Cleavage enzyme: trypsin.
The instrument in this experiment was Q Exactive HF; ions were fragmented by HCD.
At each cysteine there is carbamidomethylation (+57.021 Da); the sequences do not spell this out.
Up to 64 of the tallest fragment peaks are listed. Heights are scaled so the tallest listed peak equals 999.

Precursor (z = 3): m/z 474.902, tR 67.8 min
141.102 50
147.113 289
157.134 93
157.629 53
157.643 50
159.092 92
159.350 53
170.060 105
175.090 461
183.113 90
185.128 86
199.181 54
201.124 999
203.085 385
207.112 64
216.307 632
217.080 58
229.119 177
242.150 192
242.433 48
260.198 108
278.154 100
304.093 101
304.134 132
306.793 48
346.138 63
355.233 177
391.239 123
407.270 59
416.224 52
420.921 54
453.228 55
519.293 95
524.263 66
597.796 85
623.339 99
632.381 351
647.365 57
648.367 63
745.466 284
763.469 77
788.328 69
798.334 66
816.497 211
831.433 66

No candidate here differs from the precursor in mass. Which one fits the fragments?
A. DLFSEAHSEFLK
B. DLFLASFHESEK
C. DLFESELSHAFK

Option A, DLFSEAHSEFLK.

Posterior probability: 0.99
Fragment ions: 147.113: y1; 260.198: y2; 407.270: y3; 623.339: y5; 831.433: y7; 416.224: y7++; 524.263: y9++; 597.796: y10++; 229.119: b2; 201.124: a2